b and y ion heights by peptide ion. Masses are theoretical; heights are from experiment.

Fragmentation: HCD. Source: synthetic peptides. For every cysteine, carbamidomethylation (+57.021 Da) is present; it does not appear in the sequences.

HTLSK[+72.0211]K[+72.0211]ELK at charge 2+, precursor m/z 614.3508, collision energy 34
1090.635 91 <y(8)>; 1081.589 12 <b(8)>; 989.588 100 <y(7)>; 968.505 39 <b(7)>; 876.504 47 <y(6)>; 839.462 18 <b(6)>
789.472 14 <y(5)>; 639.346 12 <b(5)>; 589.356 26 <y(4)>; 484.756 4 <b(7) 2+>; 439.230 4 <b(4)>; 438.755 2 <y(6) 2+>
420.235 7 <b(6) 2+>; 389.239 11 <y(3)>; 352.198 6 <b(3)>; 260.197 35 <y(2)>; 239.114 86 <b(2)>; 147.113 38 <y(1)>

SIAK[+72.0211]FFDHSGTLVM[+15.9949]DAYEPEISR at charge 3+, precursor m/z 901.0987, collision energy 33
1475.753 16 <b(13)>; 1438.688 7 <y(12)>; 1376.684 19 <b(12)>; 1325.604 6 <y(11)>; 1263.600 24 <b(11)>; 1226.536 26 <y(10)>
1220.573 3 <b(21) 2+>; 1162.553 42 <b(10)>; 1105.531 8 <b(9)>; 1079.500 53 <y(9)>; 1041.975 3 <y(18) 2+>; 1018.499 6 <b(8)>
964.473 43 <y(8)>; 910.928 3 <y(16) 2+>; 893.436 76 <y(7)>; 730.373 43 <y(6)>; 719.848 4 <y(12) 2+>; 688.846 2 <b(12) 2+>
632.304 9 <b(11) 2+>; 619.345 4 <b(5)>; 601.330 100 <y(5)>; 581.780 2 <b(10) 2+>; 553.269 3 <b(9) 2+>; 504.278 3 <y(4)>
472.277 9 <b(4)>; 375.235 13 <y(3)>; 301.169 5 <y(5) 2+>; 272.160 17 <b(3)>; 262.151 27 <y(2)>; 201.123 23 <b(2)>
175.119 29 <y(1)>

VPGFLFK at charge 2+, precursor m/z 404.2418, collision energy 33
708.408 50 <y(6)>; 611.355 100 <y(5)>; 554.334 18 <y(4)>; 407.265 29 <y(3)>; 354.708 97 <y(6) 2+>; 294.181 64 <y(2)>
197.128 5 <b(2)>; 147.113 98 <y(1)>

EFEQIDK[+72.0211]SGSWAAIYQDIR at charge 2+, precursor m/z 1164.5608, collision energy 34
1794.902 14 <y(15)>; 1681.818 57 <y(14)>; 1566.791 28 <y(13)>; 1366.675 76 <y(12)>; 1279.643 64 <y(11)>; 1222.621 21 <y(10)>
1135.589 32 <y(9)>; 949.510 28 <y(8)>; 878.473 45 <y(7)>; 807.436 35 <y(6)>; 694.352 68 <y(5)>; 647.304 9 <b(5)>
534.219 14 <b(4)>; 531.289 20 <y(4)>; 406.161 11 <b(3)>; 403.230 12 <y(3)>; 288.203 100 <y(2)>; 277.118 17 <b(2)>
175.119 31 <y(1)>

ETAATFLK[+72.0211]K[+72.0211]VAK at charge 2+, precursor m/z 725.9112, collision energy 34
1220.725 35 <y(10)>; 1149.688 40 <y(9)>; 1078.651 100 <y(8)>; 977.603 95 <y(7)>; 830.535 91 <y(6)>; 717.451 92 <y(5)>
661.390 12 <y(11) 2+>; 517.334 52 <y(4)>; 415.771 6 <y(6) 2+>; 317.218 24 <y(3)>; 302.135 25 <b(3)>; 231.098 15 <b(2)>
218.150 43 <y(2)>; 147.113 35 <y(1)>

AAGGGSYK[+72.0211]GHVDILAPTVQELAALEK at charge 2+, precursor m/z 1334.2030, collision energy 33
1904.049 5 <y(18)>; 1847.027 4 <y(17)>; 1766.907 7 <b(18)>; 1709.968 8 <y(16)>; 1667.839 5 <b(17)>; 1610.900 13 <y(15)>
1495.873 9 <y(14)>; 1469.738 100 <b(15)>; 1398.701 57 <b(14)>; 1382.789 15 <y(13)>; 1285.617 41 <b(13)>; 1269.705 26 <y(12)>
1198.668 61 <y(11)>; 1172.533 54 <b(12)>; 1057.506 31 <b(11)>; 1052.586 4 <y(19) 2+>; 1012.508 13 <b(20) 2+>; 1000.567 5 <y(9)>
958.438 51 <b(10)>; 947.987 5 <b(19) 2+>; 901.499 14 <y(8)>; 821.379 6 <b(9)>; 773.440 13 <y(7)>; 764.357 6 <b(8)>
735.373 10 <b(15) 2+>; 699.854 4 <b(14) 2+>; 644.398 21 <y(6)>; 564.241 3 <b(7)>; 531.314 34 <y(5)>; 460.277 43 <y(4)>
401.178 3 <b(6)>; 389.239 28 <y(3)>; 276.155 21 <y(2)>; 200.103 3 <b(3)>; 147.113 12 <y(1)>; 143.081 2 <b(2)>

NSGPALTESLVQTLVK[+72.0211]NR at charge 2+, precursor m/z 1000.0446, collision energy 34
1740.985 4 <y(15)>; 1643.933 7 <y(14)>; 1572.896 22 <y(13)>; 1459.812 100 <y(12)>; 1358.764 47 <y(11)>; 1229.721 47 <y(10)>
1142.689 20 <y(9)>; 1029.605 54 <y(8)>; 930.537 51 <y(7)>; 802.478 27 <y(6)>; 701.430 16 <y(5)>; 641.325 3 <b(7)>
588.346 21 <y(4)>; 540.278 7 <b(6)>; 489.278 31 <y(3)>; 427.194 6 <b(5)>; 289.162 12 <y(2)>; 259.104 7 <b(3)>
202.082 15 <b(2)>; 175.119 28 <y(1)>

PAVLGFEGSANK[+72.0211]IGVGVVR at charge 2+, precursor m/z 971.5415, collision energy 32
1845.023 1 <y(18)>; 1773.986 2 <y(17)>; 1674.917 21 <y(16)>; 1561.833 38 <y(15)>; 1504.812 9 <y(14)>; 1357.743 27 <y(13)>
1243.632 4 <b(12)>; 1228.701 42 <y(12)>; 1171.679 14 <y(11)>; 1084.647 14 <y(10)>; 1013.610 15 <y(9)>; 929.473 6 <b(10)>
899.567 12 <y(8)>; 887.497 1 <y(17) 2+>; 858.436 9 <b(9)>; 837.962 3 <y(16) 2+>; 785.417 4 <b(16) 2+>; 781.420 5 <y(15) 2+>
714.382 7 <b(7)>; 699.451 20 <y(7)>; 679.375 9 <y(13) 2+>; 586.367 55 <y(6)>; 585.340 11 <b(6)>; 529.346 11 <y(5)>
438.271 16 <b(5)>; 430.277 34 <y(4)>; 381.250 15 <b(4)>; 274.187 13 <y(2)>; 268.166 90 <b(3)>; 175.119 63 <y(1)>
169.097 100 <b(2)>

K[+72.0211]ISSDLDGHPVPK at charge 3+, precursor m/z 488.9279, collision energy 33
1151.569 6 <y(11)>; 1064.537 8 <y(10)>; 1025.490 2 <b(9)>; 977.505 17 <y(9)>; 888.431 2 <b(8)>; 862.478 14 <y(8)>
831.409 2 <b(7)>; 749.394 34 <y(7)>; 634.367 17 <y(6)>; 632.830 1 <y(12) 2+>; 611.309 2 <b(11) 2+>; 603.298 8 <b(5)>
577.346 3 <y(5)>; 576.288 21 <y(11) 2+>; 561.775 1 <b(10) 2+>; 532.772 7 <y(10) 2+>; 513.249 4 <b(9) 2+>; 489.256 4 <y(9) 2+>
488.271 8 <b(4)>; 440.287 34 <y(4)>; 431.743 7 <y(8) 2+>; 401.239 8 <b(3)>; 343.234 4 <y(3)>; 317.687 5 <y(6) 2+>
314.207 16 <b(2)>; 289.176 2 <y(5) 2+>; 244.166 100 <y(2)>; 220.647 1 <y(4) 2+>; 201.123 15 <b(3) 2+>; 147.113 19 <y(1)>

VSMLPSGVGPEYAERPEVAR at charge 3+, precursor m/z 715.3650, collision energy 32
1090.564 1 <y(9)>; 1054.524 1 <b(11)>; 1023.010 2 <y(19) 2+>; 979.494 4 <y(18) 2+>; 925.481 1 <b(10)>; 913.973 4 <y(17) 2+>
857.431 100 <y(16) 2+>; 835.914 1 <b(16) 2+>; 808.905 15 <y(15) 2+>; 787.388 1 <b(15) 2+>; 765.389 11 <y(14) 2+>; 736.878 3 <y(13) 2+>
727.421 1 <y(6)>; 687.344 10 <y(12) 2+>; 672.339 2 <b(7)>; 658.833 1 <y(11) 2+>; 615.317 1 <b(6)>; 571.320 4 <y(5)>
545.786 1 <y(9) 2+>; 528.285 2 <b(5)>; 464.254 2 <y(8) 2+>; 431.232 4 <b(4)>; 345.224 1 <y(3)>; 318.148 9 <b(3)>
246.156 1 <y(2)>; 187.108 6 <b(2)>; 175.119 10 <y(1)>

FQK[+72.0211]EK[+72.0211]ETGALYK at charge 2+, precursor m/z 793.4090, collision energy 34
1310.684 100 <y(10)>; 1110.568 70 <y(9)>; 981.525 64 <y(8)>; 781.409 30 <y(7)>; 652.366 50 <y(6)>; 605.293 13 <b(4)>
551.319 39 <y(5)>; 494.297 13 <y(4)>; 476.250 48 <b(3)>; 423.260 29 <y(3)>; 310.176 56 <y(2)>; 276.134 61 <b(2)>
147.113 49 <y(1)>